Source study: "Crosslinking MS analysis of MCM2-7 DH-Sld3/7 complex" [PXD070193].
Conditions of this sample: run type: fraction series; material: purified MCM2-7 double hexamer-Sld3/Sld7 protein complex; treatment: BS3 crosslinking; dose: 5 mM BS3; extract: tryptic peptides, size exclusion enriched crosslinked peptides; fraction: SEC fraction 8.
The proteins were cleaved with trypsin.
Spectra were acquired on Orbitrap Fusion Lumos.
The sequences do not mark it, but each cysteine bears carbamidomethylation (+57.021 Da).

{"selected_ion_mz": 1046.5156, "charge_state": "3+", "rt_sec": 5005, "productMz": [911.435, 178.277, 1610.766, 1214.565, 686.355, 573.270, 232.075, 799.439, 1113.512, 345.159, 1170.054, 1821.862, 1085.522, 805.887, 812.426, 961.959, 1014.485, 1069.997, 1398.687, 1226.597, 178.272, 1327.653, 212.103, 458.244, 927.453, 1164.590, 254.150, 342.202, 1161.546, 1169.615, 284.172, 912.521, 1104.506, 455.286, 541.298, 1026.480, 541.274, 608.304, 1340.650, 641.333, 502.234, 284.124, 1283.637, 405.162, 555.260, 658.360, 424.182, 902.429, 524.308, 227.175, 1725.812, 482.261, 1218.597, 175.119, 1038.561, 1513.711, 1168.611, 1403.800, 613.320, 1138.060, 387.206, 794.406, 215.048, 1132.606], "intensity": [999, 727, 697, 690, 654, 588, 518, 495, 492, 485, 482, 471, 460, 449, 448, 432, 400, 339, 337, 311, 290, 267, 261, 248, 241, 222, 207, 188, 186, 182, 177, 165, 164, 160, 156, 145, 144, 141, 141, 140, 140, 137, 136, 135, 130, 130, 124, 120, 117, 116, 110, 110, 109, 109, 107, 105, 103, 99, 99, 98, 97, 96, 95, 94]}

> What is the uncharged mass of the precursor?
Taking the proton mass 1.00728 off the m/z and then multiplying by 3 gives 3136.525 Da.

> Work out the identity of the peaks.
284.17 y2 +HK, 541.27 y4 +QE, 812.43 y7 +GTI, 927.45 y8 +N[Deamidated], 1014.49 y9 +S, 1085.52 y10 +A, 1214.57 y11 +E, 1327.65 y12 +I, 1398.69 y13 +A, 1513.71 y14 +D, 1610.77 y15 +P, 805.89 y15²⁺, 1821.86 y17 +PN, 911.44 y17²⁺, 961.96 y18²⁺ +T, 1026.48 y19²⁺ +E, 1070.00 y20²⁺ +S, 1113.51 y21²⁺ +S, 1170.05 y22²⁺ +L, 1226.60 y23²⁺ +L, 1340.65 y25²⁺ +DI, 232.08 b2 +AC, 345.16 b3 +I, 458.24 b4 +L, 573.27 b5 +D, 686.36 b6 +I, 799.44 b7 +L, 912.52 b8 +L, 902.43 y17-H2O²⁺, 1104.51 y21-H2O²⁺, 1161.55 y22-NH3²⁺, 555.26 b5-H2O, 658.36 a6, 212.10 internal PN, 227.18 internal IL, 284.12 internal PDA, 342.20 internal ILD, 387.21 internal CIL, 405.16 internal SSET, 424.18 internal PNPD, 455.29 internal ILDI, 502.23 internal CILD, 608.30 internal PNPDAI

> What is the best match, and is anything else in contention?
ACILDILLSSETPNPDAIEASN[Deamidated]GTIQEHK (high)

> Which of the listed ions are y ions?
y2, y4, y7, y8, y9, y10, y11, y12, y13, y14, y15, y17, y18, y19, y20, y21, y22, y23 and y25.